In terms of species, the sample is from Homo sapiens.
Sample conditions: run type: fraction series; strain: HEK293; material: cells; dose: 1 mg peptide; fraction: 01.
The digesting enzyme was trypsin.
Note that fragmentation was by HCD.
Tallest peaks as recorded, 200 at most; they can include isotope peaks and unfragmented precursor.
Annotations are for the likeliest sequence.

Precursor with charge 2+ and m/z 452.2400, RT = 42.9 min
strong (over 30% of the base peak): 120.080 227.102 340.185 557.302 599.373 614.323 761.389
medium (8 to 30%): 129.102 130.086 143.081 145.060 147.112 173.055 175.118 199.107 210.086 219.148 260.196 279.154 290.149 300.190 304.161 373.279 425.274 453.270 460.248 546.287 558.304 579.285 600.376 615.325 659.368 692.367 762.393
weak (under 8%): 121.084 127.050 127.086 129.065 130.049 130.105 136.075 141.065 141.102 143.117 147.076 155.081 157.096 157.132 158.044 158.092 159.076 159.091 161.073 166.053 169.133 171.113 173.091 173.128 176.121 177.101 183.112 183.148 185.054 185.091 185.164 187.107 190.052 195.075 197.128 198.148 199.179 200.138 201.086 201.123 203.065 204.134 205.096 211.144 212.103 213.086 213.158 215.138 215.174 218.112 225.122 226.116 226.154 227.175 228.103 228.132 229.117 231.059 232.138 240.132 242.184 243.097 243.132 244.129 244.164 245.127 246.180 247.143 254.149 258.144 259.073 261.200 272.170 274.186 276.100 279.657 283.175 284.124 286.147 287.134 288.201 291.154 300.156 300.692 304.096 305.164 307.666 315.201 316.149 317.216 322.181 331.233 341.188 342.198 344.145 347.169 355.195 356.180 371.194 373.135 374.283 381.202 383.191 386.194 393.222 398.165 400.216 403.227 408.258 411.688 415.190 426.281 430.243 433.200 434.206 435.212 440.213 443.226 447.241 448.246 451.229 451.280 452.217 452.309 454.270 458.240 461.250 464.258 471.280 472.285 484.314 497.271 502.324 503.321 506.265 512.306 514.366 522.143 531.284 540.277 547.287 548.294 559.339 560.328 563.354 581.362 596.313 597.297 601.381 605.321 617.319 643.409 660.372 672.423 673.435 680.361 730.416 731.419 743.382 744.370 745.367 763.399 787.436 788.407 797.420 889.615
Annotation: [(120.080, "immonium F"), (121.084, "immonium F iso1"), (127.086, "int GP-CO"), (129.102, "int GV-CO"), (130.105, "int GV-CO iso1"), (143.081, "b1"), (155.081, "int GP"), (157.096, "int GV"), (158.092, "y1-NH3"), (175.118, "y1"), (176.121, "y1 iso1"), (177.101, "int FG-CO"), (201.123, "int VE-CO"), (205.096, "int FG"), (212.103, "int GPG"), (229.117, "int VE"), (254.149, "int PGV"), (279.154, "y5²⁺"), (279.657, "y5²⁺ iso1"), (286.147, "y2-H2O"), (287.134, "y2-NH3"), (290.149, "b2"), (291.154, "b2 iso1"), (304.161, "y2"), (305.164, "y2 iso1"), (307.666, "y6²⁺"), (347.169, "b3"), (381.202, "y7²⁺"), (383.191, "int PGVE"), (403.227, "y3"), (443.226, "prec-H2O²⁺"), (460.248, "y4"), (461.250, "y4 iso1"), (540.277, "y5-NH3"), (557.302, "y5"), (558.304, "y5 iso1"), (596.313, "y6-H2O"), (597.297, "y6-NH3"), (614.323, "y6"), (615.325, "y6 iso1"), (743.382, "y7-H2O"), (744.370, "y7-NH3"), (745.367, "y7-NH3 iso1"), (761.389, "y7"), (762.393, "y7 iso1"), (763.399, "y7 iso2")]
Top hit: [Carbamyl]-VFGPGVER [0.90]
PTMs: carbamylation on the N-terminus; Theoretical neutral mass: 902.4610 Da; Bonds covered: 7 of 7; Source protein: Filamin-B (FLNB, O75369); Position in protein: 747-754; Organism: Homo sapiens; Measured neutral mass: 902.465 Da; Order not fixed by the main ion series: none